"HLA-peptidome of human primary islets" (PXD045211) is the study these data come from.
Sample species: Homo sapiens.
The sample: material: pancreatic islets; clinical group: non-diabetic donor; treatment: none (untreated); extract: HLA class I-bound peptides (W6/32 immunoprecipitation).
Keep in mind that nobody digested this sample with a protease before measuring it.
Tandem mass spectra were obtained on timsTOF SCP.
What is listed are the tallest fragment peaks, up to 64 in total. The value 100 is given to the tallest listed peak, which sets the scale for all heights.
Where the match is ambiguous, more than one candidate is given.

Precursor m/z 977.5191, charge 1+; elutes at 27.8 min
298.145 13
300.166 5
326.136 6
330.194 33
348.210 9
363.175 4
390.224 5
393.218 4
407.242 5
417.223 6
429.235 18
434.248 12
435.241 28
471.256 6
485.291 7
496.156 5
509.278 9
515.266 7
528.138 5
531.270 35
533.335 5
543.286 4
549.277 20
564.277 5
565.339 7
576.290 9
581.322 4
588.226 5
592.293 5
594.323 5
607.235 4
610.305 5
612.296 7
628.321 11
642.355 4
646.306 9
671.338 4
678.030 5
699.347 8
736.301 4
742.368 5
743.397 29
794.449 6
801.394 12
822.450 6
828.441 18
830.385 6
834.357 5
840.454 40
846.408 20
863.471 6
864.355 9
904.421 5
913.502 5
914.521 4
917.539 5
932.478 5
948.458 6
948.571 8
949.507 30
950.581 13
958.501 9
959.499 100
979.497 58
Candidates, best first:
* HPLSNPAEL [very strong, 99%]
Monoisotopic mass: 976.4978 Da
Error: +14.4 ppm
Protein's organism: Homo sapiens
Residues the ladder does not order: A7-E8
Explained peaks:
| m/z | ion |
|---|---|
| 298.145 | PAE internal |
| 348.210 | b(3) |
| 407.242 | a(4) |
| 417.223 | b(4)-H2O |
| 429.235 | y(4) |
| 435.241 | b(4) |
| 509.278 | PLSNP internal |
| 531.270 | b(5)-H2O |
| 543.286 | y(5) |
| 549.277 | b(5) |
| 612.296 | y(6)-H2O |
| 628.321 | b(6)-H2O |
| 646.306 | b(6) |
| 699.347 | b(7)-H2O |
| 743.397 | y(7) |
| 822.450 | y(8)-H2O |
| 840.454 | y(8) |
| 846.408 | b(8) |
| 959.499 | p-H2O |